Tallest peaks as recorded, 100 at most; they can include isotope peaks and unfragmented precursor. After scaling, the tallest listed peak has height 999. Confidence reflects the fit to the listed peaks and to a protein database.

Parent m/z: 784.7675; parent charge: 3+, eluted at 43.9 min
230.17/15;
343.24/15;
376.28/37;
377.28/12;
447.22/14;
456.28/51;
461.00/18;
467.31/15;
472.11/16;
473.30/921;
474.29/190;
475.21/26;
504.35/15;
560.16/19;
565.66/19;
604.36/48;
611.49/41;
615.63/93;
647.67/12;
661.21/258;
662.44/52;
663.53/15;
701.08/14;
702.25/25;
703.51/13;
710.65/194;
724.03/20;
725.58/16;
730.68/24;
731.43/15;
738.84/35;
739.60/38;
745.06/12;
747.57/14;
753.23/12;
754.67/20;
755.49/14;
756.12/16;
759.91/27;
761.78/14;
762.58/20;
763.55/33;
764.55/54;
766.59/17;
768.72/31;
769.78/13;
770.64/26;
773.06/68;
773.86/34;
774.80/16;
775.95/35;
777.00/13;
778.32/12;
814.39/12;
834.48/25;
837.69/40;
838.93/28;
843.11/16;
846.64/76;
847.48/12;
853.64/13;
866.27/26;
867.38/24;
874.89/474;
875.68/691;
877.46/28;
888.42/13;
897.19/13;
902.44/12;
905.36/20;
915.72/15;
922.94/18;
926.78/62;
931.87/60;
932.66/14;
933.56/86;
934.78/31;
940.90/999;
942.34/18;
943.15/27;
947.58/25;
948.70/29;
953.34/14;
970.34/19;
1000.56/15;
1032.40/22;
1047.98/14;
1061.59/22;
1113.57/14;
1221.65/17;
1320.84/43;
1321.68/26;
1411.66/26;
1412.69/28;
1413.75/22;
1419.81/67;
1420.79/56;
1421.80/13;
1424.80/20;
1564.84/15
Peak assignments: 376.28 y1, 473.30 y2, 604.36 y3, 933.56 y7, 759.91 y12 2+, 905.36 y15 2+, 763.55 b5, 834.48 b6, 947.58 b7, 1061.59 b8, 1221.65 b9, 611.49 b9 2+, 1320.84 b10, 1419.81 b11, 710.65 b11 2+, 738.84 b12 2+, 846.64 b14 2+, 874.89 b15 2+, 940.90 b16 2+, 661.21 b10 2+ or y4, 377.28 y1 isotope, 474.29 y2 isotope, 1321.68 b10 isotope, 1420.79 b11 isotope
Best hit: [+229.1629]-LISGYALNC[+57.0215]VVGSQGMPK[+229.1629]
Est. probability: 0.99
Next best: -
Mods: a TMT 6/10/11-plex tag on the N-terminus, carbamidomethylation on C9 and a TMT 6/10/11-plex tag on K18 | Formula: C98[13C]8H176N24[15N]2O29S2 | Intensity explained: 61% | Bonds covered: 13 of 17 | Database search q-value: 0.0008 | Species: Homo sapiens | Observed mass: 2351.281 Da | Peptide ends: one end was not made by the enzyme | Order taken from the database: L1-S3, G4-Y5, S13-Q14

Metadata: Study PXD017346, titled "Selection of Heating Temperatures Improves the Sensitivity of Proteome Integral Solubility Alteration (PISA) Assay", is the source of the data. The sample was obtained from Homo sapiens. Sample details: material: cell line lysate. Digestion: trypsin. Setup: Orbitrap Fusion, CID. Fragment masses are of low resolution, good to about 0.5 m/z.